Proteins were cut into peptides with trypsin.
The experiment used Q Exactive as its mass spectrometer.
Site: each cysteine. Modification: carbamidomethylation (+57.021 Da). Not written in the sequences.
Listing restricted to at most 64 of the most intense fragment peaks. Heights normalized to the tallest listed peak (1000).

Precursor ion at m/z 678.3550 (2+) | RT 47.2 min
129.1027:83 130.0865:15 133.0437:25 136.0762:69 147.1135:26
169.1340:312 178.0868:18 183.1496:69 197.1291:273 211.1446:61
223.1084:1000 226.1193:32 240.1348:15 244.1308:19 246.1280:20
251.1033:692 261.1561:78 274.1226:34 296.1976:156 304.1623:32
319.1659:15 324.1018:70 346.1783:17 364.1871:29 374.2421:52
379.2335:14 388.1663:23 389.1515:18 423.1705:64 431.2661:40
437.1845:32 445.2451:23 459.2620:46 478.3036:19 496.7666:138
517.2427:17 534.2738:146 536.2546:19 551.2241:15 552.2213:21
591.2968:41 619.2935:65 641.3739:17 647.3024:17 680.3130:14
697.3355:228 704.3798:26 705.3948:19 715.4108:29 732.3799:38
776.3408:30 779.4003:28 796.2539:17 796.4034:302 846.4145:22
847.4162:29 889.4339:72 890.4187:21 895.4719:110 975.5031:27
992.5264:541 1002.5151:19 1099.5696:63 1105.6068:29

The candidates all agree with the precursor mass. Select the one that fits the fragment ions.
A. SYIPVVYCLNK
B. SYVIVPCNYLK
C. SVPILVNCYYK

Choice A (SYIPVVYCLNK).

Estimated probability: 0.99
Fragment annotation: 129.1027 is y1-H2O, 130.0865 is y1-NH3, 133.0437 is imm C(cam), 136.0762 is imm Y, 147.1135 is y1, 169.1340 is int. PV-CO, 183.1496 is int. IP-CO, 197.1291 is int. PV, 211.1446 is int. IP, 223.1084 is a2, 244.1308 is y2-NH3, 246.1280 is int. CL-CO, 251.1033 is b2, 261.1561 is y2, 274.1226 is int. CL, 296.1976 is int. PVV, 324.1018 is int. YC, 346.1783 is b3-H2O, 364.1871 is b3, 374.2421 is y3, 388.1663 is int. CLN, 423.1705 is int. VYC, 437.1845 is int. YCL, 459.2620 is int. PVVY, 496.7666 is y8++, 517.2427 is y4-NH3, 534.2738 is y4, 536.2546 is int. VYCL, 619.2935 is int. PVVYC, 641.3739 is b6-H2O, 680.3130 is y5-NH3, 697.3355 is y5, 732.3799 is int. PVVYCL, 796.4034 is y6, 895.4719 is y7, 975.5031 is y8-NH3, 992.5264 is y8, 1105.6068 is y9